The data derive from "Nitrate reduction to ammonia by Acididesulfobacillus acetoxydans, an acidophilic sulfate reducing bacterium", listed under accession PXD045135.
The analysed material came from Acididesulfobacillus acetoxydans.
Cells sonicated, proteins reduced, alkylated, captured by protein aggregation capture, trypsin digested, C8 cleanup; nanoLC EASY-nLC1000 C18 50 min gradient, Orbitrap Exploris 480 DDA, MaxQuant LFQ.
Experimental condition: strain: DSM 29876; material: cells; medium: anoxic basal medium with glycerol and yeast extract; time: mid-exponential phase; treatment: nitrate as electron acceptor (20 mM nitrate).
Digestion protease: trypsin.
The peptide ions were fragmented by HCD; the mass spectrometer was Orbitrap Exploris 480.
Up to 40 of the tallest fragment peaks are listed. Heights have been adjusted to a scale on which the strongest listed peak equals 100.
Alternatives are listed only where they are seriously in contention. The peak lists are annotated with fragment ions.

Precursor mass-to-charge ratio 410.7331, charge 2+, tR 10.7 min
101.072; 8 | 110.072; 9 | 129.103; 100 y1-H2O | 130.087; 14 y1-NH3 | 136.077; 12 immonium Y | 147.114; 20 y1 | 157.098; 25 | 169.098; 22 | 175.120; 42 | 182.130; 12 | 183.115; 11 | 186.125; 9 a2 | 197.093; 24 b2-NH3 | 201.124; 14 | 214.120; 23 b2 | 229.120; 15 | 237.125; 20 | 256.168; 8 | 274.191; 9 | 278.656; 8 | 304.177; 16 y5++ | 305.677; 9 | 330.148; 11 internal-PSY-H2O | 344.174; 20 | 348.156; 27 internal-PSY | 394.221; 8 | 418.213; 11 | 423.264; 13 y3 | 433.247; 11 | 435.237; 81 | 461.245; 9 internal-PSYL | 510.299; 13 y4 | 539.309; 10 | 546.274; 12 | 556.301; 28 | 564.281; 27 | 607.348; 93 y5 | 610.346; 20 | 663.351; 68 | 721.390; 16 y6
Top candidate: VNPSYLK
Confidence in the match: 99%
Modifications: none
Formula: C38H61N9O11
Calculated monoisotopic mass: 819.4491 Da
Error: +3.2 ppm
Intensity explained: 44%
Bond coverage: 5 of 6
Source protein: Peptidase M28 (DEACI_0095, A0A8S0WDR2)
Residues: 66-72
Organism: Acididesulfobacillus acetoxydans
Precursor neutral mass: 819.452 Da